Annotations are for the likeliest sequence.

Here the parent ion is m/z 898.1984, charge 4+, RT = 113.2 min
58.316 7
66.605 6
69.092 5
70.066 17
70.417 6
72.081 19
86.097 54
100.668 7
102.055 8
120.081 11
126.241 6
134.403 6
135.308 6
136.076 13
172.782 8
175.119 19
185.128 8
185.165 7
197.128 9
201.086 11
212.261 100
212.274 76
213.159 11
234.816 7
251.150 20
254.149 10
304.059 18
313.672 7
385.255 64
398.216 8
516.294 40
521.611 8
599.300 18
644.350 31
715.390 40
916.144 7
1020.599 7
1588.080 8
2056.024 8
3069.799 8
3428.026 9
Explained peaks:
175.119 y1
385.255 y3
516.294 y4
644.350 y5
715.390 y6
251.150 b2
398.216 b3
599.300 y11-NH3++
185.128 internal-LA
185.165 internal-VL-CO
197.128 internal-PV
201.086 internal-EA
213.159 internal-VL
254.149 internal-PVG
70.066 imm(P)
72.081 imm(V)
86.097 imm(L/I)
102.055 imm(E)
120.081 imm(F)
136.076 imm(Y)
First choice: LHFLANDKSDTYTEVLSPVGSTGEAELAQMPLR (60%)
Precursor neutral mass: 3588.764 Da

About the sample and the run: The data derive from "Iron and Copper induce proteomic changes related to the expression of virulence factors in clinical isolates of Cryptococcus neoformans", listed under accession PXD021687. Organism: Cryptococcus neoformans VNI. Cells were broken by bead beating in lysis buffer and the cytoplasmic extract was cleaned on a concentrator gel. Proteins were reduced, alkylated and digested in-gel with trypsin. Label-free nanoLC-MS/MS was run on an EASY-nLC1000 with a Q Exactive HF. The sample: strain: clinical isolate 2807 (VNI); material: cytoplasmic protein extract of yeast cells; medium: minimal medium. For digestion, trypsin was used. Note that the instrument was Q Exactive HF.